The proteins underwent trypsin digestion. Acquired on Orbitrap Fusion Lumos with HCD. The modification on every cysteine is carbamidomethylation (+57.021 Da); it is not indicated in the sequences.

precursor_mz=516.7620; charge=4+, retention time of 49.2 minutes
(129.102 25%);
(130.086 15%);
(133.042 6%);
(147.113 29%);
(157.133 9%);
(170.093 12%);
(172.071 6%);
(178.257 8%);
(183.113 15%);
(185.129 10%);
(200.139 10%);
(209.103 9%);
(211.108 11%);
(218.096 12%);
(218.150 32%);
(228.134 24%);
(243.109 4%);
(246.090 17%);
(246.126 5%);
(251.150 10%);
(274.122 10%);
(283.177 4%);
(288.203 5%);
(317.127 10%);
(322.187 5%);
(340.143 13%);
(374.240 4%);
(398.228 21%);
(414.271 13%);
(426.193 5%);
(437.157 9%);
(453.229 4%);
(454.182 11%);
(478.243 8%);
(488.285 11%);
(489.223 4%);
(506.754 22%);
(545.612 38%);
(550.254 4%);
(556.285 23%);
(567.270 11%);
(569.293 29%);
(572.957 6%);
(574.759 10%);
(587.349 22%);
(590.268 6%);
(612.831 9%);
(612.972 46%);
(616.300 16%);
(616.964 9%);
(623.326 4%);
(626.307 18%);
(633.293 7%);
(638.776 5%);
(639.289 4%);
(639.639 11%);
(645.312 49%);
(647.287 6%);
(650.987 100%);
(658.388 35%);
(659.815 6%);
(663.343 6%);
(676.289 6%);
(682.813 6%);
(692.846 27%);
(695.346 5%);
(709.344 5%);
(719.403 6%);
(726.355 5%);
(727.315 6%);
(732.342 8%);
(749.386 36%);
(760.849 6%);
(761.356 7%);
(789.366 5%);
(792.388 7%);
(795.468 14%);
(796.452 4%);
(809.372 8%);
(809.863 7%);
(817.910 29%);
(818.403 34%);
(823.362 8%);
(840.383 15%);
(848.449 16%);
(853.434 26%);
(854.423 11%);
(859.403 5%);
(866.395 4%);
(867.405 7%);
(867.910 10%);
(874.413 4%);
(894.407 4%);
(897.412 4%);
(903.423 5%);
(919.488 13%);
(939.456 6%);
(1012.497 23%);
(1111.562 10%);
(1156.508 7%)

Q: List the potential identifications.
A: INMAHLCIVGCHAVNGVAK [99%]

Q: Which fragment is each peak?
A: 129.102 [y1-H2O], 130.086 [y1-NH3], 133.042 [imm. C(cam)], 147.113 [y1], 172.071 [int(NG)], 200.139 [a2], 209.103 [int(AH)], 211.108 [b2-NH3], 218.096 [int(NM-CO)], 218.150 [y2], 228.134 [b2], 246.090 [int(NM)], 246.126 [int(LC-CO)], 251.150 [int(HL)], 274.122 [int(LC)], 317.127 [int(NMA)], 322.187 [int(AHL)], 340.143 [int(MAH)], 374.240 [y4], 398.228 [y8 2+], 453.229 [int(MAHL)], 478.243 [y9 2+], 488.285 [y5], 506.754 [y10 2+], 545.612 [y15 3+], 556.285 [y11 2+], 567.270 [b5], 569.293 [y16 3+], 587.349 [y6], 612.831 [y12 2+], 612.972 [y17 3+], 616.300 [b17 3+], 650.987 [y18 3+], 658.388 [y7], 692.846 [y13 2+], 749.386 [y14 2+], 817.910 [y15 2+], 823.362 [b7-NH3], 840.383 [b7], 853.434 [y16 2+], 874.413 [b16 2+], 1012.497 [y10], 1111.562 [y11]

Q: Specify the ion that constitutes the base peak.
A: Ion: y18 3+. m/z: 650.987. Corresponds to the last 18 residues (NMAHLCIVGCHAVNGVAK), charge 3+.